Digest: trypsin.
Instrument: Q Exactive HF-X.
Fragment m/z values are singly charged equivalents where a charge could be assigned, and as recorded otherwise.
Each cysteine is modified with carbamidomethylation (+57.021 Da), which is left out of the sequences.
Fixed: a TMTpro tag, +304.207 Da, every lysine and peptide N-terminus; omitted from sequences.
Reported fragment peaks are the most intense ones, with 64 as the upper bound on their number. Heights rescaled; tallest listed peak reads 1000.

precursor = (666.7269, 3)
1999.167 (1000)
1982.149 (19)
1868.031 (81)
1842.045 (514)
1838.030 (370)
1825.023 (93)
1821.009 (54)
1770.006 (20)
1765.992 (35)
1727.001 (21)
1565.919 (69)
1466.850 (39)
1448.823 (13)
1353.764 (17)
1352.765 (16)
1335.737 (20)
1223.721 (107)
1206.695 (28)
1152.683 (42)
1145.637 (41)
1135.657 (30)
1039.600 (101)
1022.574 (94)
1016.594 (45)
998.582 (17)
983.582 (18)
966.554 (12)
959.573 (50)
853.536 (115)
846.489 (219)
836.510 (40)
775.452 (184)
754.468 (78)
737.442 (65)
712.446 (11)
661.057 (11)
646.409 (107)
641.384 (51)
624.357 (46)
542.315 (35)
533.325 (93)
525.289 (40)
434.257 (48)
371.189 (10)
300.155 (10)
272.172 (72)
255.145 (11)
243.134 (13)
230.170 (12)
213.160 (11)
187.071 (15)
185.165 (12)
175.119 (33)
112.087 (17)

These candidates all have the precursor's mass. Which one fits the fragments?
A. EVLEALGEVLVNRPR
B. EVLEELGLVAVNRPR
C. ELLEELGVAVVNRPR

A - EVLEALGEVLVNRPR. Matched fragment ions of the b and y series: 19 for A, 11 for B and 6 for C.

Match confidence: confident, 99%
Peaks accounted for:
  846.489 b5
  775.452 b4
  853.536 y7
  1223.721 y11
  646.409 b3
  1039.600 y9
  1022.574 y9-NH3
  533.325 b2
  754.468 y6
  272.172 y2
  737.442 y6-NH3
  641.384 y5
  959.573 b6
  434.257 b1
  624.357 y5-NH3
  1016.594 b7
  1152.683 y10
  1145.637 b8
  525.289 y4-NH3
  836.510 y7-NH3
  542.315 y4
  175.119 y1
  1135.657 y10-NH3
  1206.695 y11-NH3
  1727.001 b13
  1335.737 y12-NH3
  998.582 b7-H2O
  112.087 imm R-NH3
  1353.764 y12 13C
  1352.765 y12
  187.071 internal-GE
  1448.823 y13-NH3
  243.134 internal-LE
  185.165 internal-VL-CO
  255.145 y2-NH3
  213.160 internal-VL
  661.057 parent-NH3 3+
  300.155 internal-LGE